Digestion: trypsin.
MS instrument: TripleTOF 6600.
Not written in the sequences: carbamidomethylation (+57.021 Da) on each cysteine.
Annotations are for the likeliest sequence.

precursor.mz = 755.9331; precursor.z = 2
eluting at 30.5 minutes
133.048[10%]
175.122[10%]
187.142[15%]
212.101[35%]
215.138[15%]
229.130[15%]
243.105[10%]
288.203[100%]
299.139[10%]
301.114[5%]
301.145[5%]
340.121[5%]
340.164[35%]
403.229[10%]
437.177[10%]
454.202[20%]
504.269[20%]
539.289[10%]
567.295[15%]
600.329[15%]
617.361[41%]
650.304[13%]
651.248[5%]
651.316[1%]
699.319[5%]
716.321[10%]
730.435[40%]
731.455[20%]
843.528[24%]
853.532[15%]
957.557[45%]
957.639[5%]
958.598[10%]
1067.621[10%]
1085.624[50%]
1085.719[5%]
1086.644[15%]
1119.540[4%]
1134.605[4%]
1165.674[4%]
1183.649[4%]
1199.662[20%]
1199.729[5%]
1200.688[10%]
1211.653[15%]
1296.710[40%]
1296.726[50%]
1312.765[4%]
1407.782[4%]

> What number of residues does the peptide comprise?
Peptide length = 13 residues.

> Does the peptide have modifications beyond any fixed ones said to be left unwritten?
Negative.

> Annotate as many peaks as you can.
175.122 y1
288.203 y2
403.229 y3
504.269 y4
617.361 y5
730.435 y6
843.528 y7
957.557 y8
1085.624 y9
1199.662 y10
600.329 y10^2
1296.726 y11
215.138 b2
1067.621 y9-18
651.316 b6-17
187.142 a2
212.101 internal PN
243.105 internal NQ
454.202 internal PNQN

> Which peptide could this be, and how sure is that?
ITPNQNIILTDIR (high)

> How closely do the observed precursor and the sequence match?
Calculated m/z 755.9330 implies an error of +0.1 ppm.

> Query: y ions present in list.
y1, y2, y3, y4, y5, y6, y7, y8, y9, y10 and y11.

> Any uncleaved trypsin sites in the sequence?
No, none.